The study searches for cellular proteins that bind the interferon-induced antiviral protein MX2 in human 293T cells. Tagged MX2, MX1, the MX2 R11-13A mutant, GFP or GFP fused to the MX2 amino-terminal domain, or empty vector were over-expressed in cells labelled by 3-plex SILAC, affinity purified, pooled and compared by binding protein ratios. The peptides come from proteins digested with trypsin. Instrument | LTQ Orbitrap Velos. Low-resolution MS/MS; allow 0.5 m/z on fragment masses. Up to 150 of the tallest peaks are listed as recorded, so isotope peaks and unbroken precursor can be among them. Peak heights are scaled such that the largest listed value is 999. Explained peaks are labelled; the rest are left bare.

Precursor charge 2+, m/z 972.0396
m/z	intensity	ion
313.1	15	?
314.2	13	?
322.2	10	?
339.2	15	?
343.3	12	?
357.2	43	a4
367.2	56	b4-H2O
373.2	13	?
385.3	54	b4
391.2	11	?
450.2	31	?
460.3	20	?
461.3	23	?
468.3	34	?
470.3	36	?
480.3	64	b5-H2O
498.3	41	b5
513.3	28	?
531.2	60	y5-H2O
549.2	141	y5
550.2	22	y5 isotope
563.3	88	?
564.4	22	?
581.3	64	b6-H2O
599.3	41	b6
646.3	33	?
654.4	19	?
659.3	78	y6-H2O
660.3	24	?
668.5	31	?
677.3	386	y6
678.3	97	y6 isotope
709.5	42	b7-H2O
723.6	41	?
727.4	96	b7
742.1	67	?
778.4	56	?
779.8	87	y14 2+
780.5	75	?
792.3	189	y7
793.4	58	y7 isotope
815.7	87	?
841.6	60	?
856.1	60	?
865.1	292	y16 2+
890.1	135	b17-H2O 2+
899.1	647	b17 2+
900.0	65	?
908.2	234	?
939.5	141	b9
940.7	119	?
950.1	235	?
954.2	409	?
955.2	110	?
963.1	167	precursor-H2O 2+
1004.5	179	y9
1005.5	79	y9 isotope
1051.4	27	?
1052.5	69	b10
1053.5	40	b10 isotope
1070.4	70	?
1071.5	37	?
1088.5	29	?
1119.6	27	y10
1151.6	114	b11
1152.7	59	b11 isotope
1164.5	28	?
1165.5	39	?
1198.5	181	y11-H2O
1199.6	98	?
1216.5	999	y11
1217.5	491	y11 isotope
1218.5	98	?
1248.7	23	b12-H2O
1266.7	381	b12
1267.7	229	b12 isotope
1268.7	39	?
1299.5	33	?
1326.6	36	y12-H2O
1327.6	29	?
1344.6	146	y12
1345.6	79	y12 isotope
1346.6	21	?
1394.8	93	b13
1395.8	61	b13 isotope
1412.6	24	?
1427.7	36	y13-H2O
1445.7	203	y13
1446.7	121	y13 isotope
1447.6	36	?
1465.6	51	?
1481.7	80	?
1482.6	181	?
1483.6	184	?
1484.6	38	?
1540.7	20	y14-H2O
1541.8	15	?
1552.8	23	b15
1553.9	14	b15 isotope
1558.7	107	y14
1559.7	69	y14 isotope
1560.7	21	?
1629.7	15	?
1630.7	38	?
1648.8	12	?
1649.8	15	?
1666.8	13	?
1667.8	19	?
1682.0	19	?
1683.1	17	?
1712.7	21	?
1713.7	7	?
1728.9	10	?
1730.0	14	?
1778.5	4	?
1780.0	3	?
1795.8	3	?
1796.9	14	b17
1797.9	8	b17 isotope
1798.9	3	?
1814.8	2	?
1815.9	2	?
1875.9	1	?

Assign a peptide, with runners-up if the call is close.
TIGILTKPDLVDKGTEDK (0.99)

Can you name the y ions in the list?
y5, y6, y7, y9, y10, y11, y12, y13, y14 and y16.